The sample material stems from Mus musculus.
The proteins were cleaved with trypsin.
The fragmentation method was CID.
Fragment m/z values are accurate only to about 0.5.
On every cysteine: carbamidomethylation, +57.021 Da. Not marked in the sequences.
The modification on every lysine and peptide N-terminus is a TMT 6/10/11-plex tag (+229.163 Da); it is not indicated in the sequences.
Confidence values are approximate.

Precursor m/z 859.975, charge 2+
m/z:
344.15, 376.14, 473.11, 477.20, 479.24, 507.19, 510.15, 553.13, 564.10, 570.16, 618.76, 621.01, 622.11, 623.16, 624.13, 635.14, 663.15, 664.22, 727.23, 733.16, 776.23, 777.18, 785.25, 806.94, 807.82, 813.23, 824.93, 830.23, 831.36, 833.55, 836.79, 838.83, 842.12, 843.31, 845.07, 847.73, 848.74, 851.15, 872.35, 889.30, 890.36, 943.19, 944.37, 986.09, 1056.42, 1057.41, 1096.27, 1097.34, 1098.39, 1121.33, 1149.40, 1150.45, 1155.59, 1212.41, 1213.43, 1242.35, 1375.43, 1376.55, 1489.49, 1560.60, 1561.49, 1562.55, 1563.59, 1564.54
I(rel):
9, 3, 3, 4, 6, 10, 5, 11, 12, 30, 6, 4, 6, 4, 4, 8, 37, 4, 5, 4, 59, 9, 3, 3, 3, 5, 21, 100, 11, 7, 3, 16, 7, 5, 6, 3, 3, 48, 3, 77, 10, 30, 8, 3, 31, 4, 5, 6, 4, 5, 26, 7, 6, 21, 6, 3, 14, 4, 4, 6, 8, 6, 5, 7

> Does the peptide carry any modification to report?
No modification to report.

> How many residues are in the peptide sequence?
The peptide has 13 residues.

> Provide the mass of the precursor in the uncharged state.
1717.935 Da. Working: subtract the proton mass 1.00728 from the m/z, then multiply by 2.

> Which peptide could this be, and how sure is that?
NYGVIIPYPPSNR [99%]

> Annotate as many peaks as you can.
[(830.23, "y7"), (889.30, "b6"), (776.23, "b5"), (851.15, "prec-18^2"), (663.15, "b4"), (1056.42, "y9"), (570.16, "y5"), (943.19, "y8"), (1149.40, "b8"), (1212.41, "y11"), (1375.43, "y12"), (564.10, "b3"), (553.13, "y5-17"), (831.36, "y7+i"), (507.19, "b2"), (890.36, "b6+i"), (344.15, "b1"), (777.18, "b5+i"), (635.14, "a4"), (944.37, "y8+i"), (1150.45, "b8+i"), (1213.43, "y11+i"), (1155.59, "y10"), (813.23, "y7-17"), (1376.55, "y12+i"), (1057.41, "y9+i"), (664.22, "b4+i"), (733.16, "y6"), (473.11, "y4"), (872.35, "b6-17")]

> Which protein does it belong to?
Cytoplasmic FMR1-interacting protein 2 (Cyfip2, Q5SQX6), residues 732 to 744.

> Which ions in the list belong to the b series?
b1, b2, b3, b4, b5, b6 and b8.

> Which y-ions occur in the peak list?
y4, y5, y6, y7, y8, y9, y10, y11 and y12.

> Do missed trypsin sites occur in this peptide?
Count: 0.